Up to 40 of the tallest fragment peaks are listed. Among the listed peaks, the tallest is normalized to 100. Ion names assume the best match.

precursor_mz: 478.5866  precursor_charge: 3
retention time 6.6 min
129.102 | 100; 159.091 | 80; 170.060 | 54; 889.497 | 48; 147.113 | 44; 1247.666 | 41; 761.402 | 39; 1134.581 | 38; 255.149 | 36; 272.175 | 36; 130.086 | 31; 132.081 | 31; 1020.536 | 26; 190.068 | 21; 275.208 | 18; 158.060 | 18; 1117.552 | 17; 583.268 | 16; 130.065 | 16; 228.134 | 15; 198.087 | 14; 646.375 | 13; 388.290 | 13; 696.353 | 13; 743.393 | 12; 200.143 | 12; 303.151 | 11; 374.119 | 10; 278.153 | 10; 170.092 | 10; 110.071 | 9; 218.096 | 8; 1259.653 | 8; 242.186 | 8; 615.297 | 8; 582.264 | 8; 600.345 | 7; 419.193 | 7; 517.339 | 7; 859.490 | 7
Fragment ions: 129.102 -> y1-H2O, 130.086 -> y1-NH3, 147.113 -> y1, 159.091 -> immonium W, 228.134 -> LN internal, 242.186 -> LK internal, 272.175 -> a2, 275.208 -> y2, 374.119 -> DEE internal, 388.290 -> y3, 646.375 -> y5, 743.393 -> y6-H2O, 761.402 -> y6, 889.497 -> y7, 1020.536 -> y8, 1117.552 -> y9-NH3, 1134.581 -> y9, 1247.666 -> y10
Proposed peptide: WLNMKDEELKK (secure, 99%)
Theoretical neutral mass: 1432.7384 Da | Bond coverage: 9 of 10 | Observed mass: 1432.738 Da

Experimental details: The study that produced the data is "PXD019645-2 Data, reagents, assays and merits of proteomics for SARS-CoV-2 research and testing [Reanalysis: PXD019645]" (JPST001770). enzyme=trypsin. These spectra were measured on Orbitrap Fusion Lumos.